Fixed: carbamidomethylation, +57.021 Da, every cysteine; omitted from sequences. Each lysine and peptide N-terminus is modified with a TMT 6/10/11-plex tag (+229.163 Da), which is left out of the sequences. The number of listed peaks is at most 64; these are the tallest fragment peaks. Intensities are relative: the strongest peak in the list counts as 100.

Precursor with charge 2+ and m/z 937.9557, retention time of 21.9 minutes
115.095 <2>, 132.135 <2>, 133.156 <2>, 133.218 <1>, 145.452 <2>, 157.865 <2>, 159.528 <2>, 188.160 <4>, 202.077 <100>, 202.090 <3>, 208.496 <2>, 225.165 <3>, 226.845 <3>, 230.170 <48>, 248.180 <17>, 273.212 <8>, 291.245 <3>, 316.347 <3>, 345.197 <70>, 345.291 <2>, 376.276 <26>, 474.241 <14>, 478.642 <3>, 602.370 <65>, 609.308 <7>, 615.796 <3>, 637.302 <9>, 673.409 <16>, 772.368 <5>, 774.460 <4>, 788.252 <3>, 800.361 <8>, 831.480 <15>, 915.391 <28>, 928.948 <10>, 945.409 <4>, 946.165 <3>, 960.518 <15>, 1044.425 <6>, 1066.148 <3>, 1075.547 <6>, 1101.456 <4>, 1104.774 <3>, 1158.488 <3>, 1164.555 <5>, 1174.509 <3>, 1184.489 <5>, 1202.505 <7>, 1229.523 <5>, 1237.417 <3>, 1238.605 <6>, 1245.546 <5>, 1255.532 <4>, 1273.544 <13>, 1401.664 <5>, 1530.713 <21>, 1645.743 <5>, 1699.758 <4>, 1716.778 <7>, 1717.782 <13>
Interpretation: N[Deamidated]EYYDEGTAPEK (very strong)
Modified residues: deamidation on N1
Intensity explained: 65%
Assigned peaks: 230.170 = cleaved tag, 345.197 = b1, 376.276 = y1, 474.241 = b2, 602.370 = y3, 609.308 = a3, 637.302 = b3, 673.409 = y4, 772.368 = a4, 774.460 = y5, 800.361 = b4, 831.480 = y6, 915.391 = b5, 928.948 = precursor-H2O(2+), 960.518 = y7, 1044.425 = b6, 1075.547 = y8, 1101.456 = b7, 1174.509 = a8, 1184.489 = b8-H2O, 1202.505 = b8, 1238.605 = y9, 1245.546 = a9, 1255.532 = b9-H2O, 1273.544 = b9, 1401.664 = y10, 1530.713 = y11

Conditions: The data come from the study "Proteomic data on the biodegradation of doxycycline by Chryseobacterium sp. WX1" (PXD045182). The biological material was derived from Chryseobacterium sp. P567. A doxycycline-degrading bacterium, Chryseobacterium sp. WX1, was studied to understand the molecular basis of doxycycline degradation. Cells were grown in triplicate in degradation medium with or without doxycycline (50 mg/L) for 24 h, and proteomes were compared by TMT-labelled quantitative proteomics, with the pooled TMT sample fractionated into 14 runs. Sample conditions: strain: WX1; material: cells; time: 24 h; medium: doxycycline degradation medium. Protease for the digest: trypsin. Tandem mass spectra were obtained on Orbitrap Exploris 480 by means of HCD fragmentation.